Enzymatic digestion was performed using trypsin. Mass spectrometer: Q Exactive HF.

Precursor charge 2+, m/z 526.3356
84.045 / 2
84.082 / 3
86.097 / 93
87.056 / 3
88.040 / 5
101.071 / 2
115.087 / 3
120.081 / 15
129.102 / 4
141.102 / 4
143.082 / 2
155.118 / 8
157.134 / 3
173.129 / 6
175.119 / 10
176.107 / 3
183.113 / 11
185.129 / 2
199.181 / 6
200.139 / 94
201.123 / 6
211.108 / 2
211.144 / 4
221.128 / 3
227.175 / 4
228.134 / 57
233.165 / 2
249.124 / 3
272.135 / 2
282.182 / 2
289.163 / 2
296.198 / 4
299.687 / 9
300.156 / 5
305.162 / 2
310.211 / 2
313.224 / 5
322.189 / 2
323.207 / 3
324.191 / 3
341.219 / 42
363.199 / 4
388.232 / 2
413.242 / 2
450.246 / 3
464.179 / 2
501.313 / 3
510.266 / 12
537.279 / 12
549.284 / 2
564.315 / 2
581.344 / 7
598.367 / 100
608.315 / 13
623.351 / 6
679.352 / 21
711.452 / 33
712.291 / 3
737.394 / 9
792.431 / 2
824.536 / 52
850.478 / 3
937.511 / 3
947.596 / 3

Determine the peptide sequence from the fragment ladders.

Precursor at m/z 526.3356 and 2+, hence neutral mass 1050.657 Da.

y series, C-terminal residue first, counted from water plus a proton (19.018):
y1 175.119: +156.101 = R
y2 289.163: +114.044 = N
y3 388.232: +99.069 = V
y4 501.313: +113.081 = L/I
y5 598.367: +97.054 = P
y6 711.452: +113.085 = L/I
y7 824.536: +113.084 = L/I
Step from the last y ion to MH+: 227.13 = tentatively A + R, or L/I + N, or Q + V, order unknown

b series, read from the N-terminus, starting from a proton (1.007):
b2 228.134: +227.127 = tentatively A + R, or L/I + N, or Q + V, order unknown
b3 341.219: +113.085 = L/I

Result: <gap 227.127>LLPLVNR, incomplete where a mass is shown. Any L could be I.

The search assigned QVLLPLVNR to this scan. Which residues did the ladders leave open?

- QV: calculated 227.127, observed 227.127
The peptide's calculated mass is 1050.655 Da.

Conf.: 99%
Peak identities: imm Q-NH3 84.045, imm L/I 86.097, imm N 87.056, a1 101.071, y1 175.119, int LL-CO 199.181, a2 200.139, b2-NH3 211.108, int LP 211.144, int LL 227.175, b2 228.134, y2-NH3 272.135, y2 289.163, y5++ 299.687, int PLV 310.211, a3 313.224, b3-H2O 323.207, b3-NH3 324.191, b3 341.219, y3 388.232, y4 501.313, y5-NH3 581.344, y5 598.367, y6 711.452, y7 824.536